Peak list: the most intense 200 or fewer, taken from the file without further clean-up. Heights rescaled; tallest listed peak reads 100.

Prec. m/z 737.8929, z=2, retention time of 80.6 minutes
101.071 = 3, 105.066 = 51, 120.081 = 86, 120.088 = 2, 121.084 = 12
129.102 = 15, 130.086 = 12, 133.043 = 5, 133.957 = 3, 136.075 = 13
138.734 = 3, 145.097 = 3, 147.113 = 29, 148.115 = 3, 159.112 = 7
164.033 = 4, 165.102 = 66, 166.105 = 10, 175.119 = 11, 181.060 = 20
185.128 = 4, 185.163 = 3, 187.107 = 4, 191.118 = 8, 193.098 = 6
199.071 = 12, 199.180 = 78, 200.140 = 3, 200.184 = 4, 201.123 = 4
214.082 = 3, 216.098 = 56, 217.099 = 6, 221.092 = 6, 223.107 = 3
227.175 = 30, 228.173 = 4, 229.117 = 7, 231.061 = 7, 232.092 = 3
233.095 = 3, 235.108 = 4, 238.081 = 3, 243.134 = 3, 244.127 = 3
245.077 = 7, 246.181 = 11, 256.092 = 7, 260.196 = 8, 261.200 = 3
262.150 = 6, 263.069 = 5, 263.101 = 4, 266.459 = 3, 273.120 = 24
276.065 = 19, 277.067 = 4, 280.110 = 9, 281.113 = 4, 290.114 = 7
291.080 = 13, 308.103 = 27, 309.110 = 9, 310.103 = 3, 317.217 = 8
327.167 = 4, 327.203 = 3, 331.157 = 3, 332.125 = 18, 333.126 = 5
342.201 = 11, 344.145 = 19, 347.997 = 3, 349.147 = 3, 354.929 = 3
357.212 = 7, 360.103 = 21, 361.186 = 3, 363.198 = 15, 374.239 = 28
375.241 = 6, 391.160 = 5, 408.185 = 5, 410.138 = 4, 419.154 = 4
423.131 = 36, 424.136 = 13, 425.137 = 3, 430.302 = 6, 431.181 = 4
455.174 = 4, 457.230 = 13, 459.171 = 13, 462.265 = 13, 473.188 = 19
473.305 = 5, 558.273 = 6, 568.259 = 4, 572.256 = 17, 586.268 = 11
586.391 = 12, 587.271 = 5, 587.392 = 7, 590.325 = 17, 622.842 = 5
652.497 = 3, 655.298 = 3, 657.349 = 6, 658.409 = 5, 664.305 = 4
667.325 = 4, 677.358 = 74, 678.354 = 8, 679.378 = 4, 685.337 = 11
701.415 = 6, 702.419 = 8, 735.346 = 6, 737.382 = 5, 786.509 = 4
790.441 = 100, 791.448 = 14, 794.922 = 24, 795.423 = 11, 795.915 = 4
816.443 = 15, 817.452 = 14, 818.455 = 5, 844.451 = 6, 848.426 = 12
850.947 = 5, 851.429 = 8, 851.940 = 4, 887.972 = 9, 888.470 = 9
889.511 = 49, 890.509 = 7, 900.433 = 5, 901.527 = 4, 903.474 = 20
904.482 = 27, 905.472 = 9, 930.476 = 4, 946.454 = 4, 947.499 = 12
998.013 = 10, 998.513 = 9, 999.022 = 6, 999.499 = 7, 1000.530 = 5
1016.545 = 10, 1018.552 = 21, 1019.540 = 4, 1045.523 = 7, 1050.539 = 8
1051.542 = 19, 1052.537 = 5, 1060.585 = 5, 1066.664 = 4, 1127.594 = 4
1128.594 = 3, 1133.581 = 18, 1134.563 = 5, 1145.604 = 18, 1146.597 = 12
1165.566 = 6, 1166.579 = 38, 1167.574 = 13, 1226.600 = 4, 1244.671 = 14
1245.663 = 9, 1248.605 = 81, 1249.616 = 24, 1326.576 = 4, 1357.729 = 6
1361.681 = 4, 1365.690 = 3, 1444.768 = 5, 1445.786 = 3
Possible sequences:
#1 LLDDEVLSQVTSR	0.99
Modifications: none
Elemental formula: C62H107N17O24
Error: +2.5 ppm
Intensity explained: 34%
Bonds covered: 12 of 12
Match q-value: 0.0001
From protein: Amino acid transporter transmembrane domain-containing protein (AXG93_3256s1690, A0A176VKR4)
Position in protein: 260-272
Taxon: Marchantia polymorpha
Observed mass: 1473.771 Da
What each peak is: 175.119 (y(1)), 262.150 (y(2)), 363.198 (y(3)), 462.265 (y(4)), 590.325 (y(5)), 677.358 (y(6)), 790.441 (y(7)), 889.511 (y(8)), 1018.552 (y(9)), 1133.581 (y(10)), 1248.605 (y(11)), 1361.681 (y(12)), 227.175 (b(2)), 342.201 (b(3)), 457.230 (b(4)), 586.268 (b(5)), 685.337 (b(6)), 568.259 (b(5)-H2O), 667.325 (b(6)-H2O), 199.180 (a(2)), 558.273 (a(5)), 657.349 (a(6)), 344.145 (int. LDD), 360.103 (int. DDE), 459.171 (int. DDEV), 473.188 (int. LDDE), 101.071 (imm Q), 200.184 (a(2) 13C), 587.271 (b(5) 13C), 791.448 (y(7) 13C), 890.509 (y(8) 13C), 1249.616 (y(11) 13C)
Further peaks fit a co-eluting peptide: SQGYSVGSSLVEDDKLDLAVK, 3+, precursor 737.38. Ions: 147.113 (y(1)), 216.098 (b(2)), 246.181 (y(2)), 273.120 (b(3)), 317.217 (y(3)), 430.302 (y(4)), 658.409 (y(6)), 786.509 (y(7)), 1145.604 (y(10)), 1244.671 (y(11))

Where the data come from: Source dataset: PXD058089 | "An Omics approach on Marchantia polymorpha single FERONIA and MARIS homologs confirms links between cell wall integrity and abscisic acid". Sample organism: Marchantia polymorpha. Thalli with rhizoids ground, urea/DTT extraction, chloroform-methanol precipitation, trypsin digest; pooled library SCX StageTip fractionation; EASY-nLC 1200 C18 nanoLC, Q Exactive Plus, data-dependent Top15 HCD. Sample conditions: run type: fraction series; material: thallus with rhizoids; pooled conditions: Tak-1, Tak-2, Mpfer-1, Mpmri-1; extract: strong cation exchange fractionation; fraction: SCX fraction 5. The sample was digested using trypsin. Acquired on Q Exactive Plus with HCD.